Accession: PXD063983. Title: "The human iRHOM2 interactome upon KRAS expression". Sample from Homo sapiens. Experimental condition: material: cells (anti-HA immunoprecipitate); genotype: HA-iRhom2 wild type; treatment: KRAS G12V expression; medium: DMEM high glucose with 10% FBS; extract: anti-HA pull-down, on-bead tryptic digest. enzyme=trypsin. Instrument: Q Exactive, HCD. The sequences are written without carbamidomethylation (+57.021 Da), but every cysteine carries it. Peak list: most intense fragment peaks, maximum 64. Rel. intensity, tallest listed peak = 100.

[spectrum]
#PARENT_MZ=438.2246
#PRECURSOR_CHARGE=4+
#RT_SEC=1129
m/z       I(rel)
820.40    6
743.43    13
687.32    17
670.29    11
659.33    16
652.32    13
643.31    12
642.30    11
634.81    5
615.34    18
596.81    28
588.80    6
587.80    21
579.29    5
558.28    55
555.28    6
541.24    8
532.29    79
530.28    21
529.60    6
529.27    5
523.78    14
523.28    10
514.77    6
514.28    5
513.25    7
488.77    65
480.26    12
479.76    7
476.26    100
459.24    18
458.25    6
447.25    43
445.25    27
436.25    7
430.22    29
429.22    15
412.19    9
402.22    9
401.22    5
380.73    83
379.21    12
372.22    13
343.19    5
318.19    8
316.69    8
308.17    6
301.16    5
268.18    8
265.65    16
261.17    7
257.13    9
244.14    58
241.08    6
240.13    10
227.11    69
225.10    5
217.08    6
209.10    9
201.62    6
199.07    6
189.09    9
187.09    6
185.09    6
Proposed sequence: SRWQESSEKRPGFR
Assignment confidence: almost certain, 99%
Modified residues: none | Molecular formula: C75H116N26O23 | Mass error: -0.8 ppm | Intensity explained: 77% | Cleavages seen: 10 of 13 | Organism: Homo sapiens | Neutral mass: 1748.869 Da | Order taken from the database: S1-R2, G12-R14
Assigned peaks: 476.26 is y4 | 380.73 is y6++ | 532.29 is y9++ | 227.11 is b2-NH3 | 488.77 is y8++ | 244.14 is b2 | 558.28 is b4 | 430.22 is b3 | 596.81 is y10++ | 445.25 is y7++ | 530.28 is a4 | 587.80 is y10-H2O++ | 615.34 is y5-NH3 | 459.24 is y4-NH3 | 687.32 is b5 | 659.33 is a5 | 523.78 is y9-NH3++ | 743.43 is y6-NH3 | 372.22 is y6-NH3++ | 652.32 is y11-NH3++ | 379.21 is y3 | 480.26 is y8-NH3++ | 670.29 is b5-NH3 | 523.28 is y9-H2O++ | 402.22 is a3 | 189.09 is ES-CO internal | 316.69 is y5++ | 479.76 is y8-H2O++ | 436.25 is y7-H2O++ | 199.07 is ES-H2O internal | 458.25 is y4-H2O | 217.08 is ES internal | 308.17 is y5-NH3++ | 343.19 is RW internal